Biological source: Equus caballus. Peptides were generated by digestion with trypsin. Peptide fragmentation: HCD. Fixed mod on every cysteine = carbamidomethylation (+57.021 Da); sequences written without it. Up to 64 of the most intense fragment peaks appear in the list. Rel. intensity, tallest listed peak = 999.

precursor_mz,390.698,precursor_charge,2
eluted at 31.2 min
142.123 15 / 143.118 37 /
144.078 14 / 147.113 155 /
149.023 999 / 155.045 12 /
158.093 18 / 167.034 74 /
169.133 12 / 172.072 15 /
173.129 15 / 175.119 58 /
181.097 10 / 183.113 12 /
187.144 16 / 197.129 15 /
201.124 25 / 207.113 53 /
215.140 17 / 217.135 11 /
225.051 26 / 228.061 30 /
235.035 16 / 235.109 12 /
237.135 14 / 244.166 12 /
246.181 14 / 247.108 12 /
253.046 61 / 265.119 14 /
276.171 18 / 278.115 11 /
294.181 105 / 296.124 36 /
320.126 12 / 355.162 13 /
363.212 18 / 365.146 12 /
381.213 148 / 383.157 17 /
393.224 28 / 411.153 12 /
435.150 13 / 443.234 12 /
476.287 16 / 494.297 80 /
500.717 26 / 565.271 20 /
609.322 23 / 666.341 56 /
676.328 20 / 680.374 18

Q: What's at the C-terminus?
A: K, lysine.

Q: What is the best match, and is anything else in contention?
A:
#1 NGDLSFK (0.99)

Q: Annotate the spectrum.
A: a2 (144.078), y1 (147.113), b2-NH3 (155.045), b2 (172.072), y2-H2O (276.171), y2 (294.181), y3 (381.213), b4-NH3 (383.157), y4-H2O (476.287), y4 (494.297), y5 (609.322), y6 (666.341)

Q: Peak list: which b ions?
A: b2.

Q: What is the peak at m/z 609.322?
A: m/z 609.322 is y5: the last 5 residues (DLSFK), charge 1+.

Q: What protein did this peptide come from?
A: Nuclear mitotic apparatus protein 1 (NUMA1, A0A9L0S6T0), residues 319 to 325; the same sequence is also encoded elsewhere (other genes: 3).

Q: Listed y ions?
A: y1, y2, y3, y4, y5 and y6.